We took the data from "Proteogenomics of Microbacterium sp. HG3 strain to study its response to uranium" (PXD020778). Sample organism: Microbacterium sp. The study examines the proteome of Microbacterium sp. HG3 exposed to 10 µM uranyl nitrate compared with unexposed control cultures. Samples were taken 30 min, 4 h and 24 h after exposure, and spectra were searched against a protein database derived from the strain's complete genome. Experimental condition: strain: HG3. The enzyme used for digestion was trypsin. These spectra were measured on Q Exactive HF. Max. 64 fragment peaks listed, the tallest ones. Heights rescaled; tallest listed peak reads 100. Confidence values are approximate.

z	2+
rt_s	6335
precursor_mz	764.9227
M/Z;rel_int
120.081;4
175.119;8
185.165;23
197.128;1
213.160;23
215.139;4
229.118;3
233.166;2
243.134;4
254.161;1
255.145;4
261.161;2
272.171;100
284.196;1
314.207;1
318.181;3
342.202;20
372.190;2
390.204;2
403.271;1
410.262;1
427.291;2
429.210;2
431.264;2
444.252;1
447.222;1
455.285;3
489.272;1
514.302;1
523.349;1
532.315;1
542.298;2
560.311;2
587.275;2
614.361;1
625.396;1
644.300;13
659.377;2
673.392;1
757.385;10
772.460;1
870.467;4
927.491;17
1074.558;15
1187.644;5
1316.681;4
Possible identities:
  LVELFGLIGAEDPR, confident
Modified residues: none | Formula: C70H113N17O21 | Calculated monoisotopic mass: 1527.8297 Da | Precursor error: +0.8 ppm | Matched intensity: 94% | Bond coverage: 10 of 13
Peak annotations: 272.171 = y2, 185.165 = a2, 213.160 = b2, 342.202 = b3, 927.491 = y9, 1074.558 = y10, 644.300 = y6, 757.385 = y7, 175.119 = y1, 1187.644 = y11, 120.081 = imm F, 1316.681 = y12, 215.139 = int(EL-CO), 255.145 = y2-NH3, 870.467 = y8, 243.134 = int(EL), 318.181 = int(LFG), 229.118 = int(VE), 455.285 = b4, 659.377 = b6, 390.204 = int(ELF), 261.161 = int(LF), 427.291 = a4, 372.190 = int(ELF-H2O), 431.264 = int(LFGL), 587.275 = y5, 233.166 = int(LF-CO), 254.161 = y2-H2O, 447.222 = int(ELFG), 772.460 = b7, 489.272 = int(VELF), 284.196 = int(GLI), 314.207 = a3